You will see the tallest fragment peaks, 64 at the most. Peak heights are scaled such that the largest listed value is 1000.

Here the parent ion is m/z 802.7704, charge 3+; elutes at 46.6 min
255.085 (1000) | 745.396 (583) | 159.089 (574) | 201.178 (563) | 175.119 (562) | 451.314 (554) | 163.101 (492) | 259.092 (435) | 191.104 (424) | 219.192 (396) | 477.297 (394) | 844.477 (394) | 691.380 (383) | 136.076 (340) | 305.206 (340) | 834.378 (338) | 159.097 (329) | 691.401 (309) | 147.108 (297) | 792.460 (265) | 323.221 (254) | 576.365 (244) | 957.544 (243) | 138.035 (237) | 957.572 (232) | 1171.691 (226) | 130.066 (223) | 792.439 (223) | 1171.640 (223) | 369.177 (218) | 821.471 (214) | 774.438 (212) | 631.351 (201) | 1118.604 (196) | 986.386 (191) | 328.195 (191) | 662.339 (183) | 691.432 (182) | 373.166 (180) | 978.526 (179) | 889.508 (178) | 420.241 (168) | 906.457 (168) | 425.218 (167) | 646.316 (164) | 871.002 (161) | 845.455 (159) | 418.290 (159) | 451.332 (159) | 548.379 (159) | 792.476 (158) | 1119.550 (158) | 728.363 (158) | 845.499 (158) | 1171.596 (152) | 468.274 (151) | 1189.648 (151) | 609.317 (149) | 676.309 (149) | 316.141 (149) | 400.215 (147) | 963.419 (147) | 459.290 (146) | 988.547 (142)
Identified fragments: y_1+ = 175.119 | y_6+ = 631.351 | y_7+ = 745.396 | y_9+ = 957.544 | y_11+ = 1171.640 | b_2+ = 477.297 | b_3+ = 576.365 | b_5+ = 792.439 | b_6+ = 978.526 | y_7-NH3+ = 728.363 | b_2-H2O+ = 459.290
Sequence: [iTRAQ8plex]-TAVDTWGTVDVLVNNAGITR [very strong, 99%]
PTMs: an iTRAQ 8-plex tag on the N-terminus; Mass error: +1.5 ppm; Cleavages seen: 9 of 19; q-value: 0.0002; Neutral mass: 2405.289 Da; Stretches of unproven order: T1-A2, D4-T5, G7-V9, D10-V11, L12-V13, N15-T19

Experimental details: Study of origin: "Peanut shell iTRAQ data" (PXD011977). Source organism: Arachis hypogaea. Sample conditions: run type: fraction series; material: shell; extract: high-pH reversed-phase peptide fraction; itraq channels: mixed treatment conditions. Peptides were produced with trypsin as the protease. These spectra were measured on TripleTOF 5600.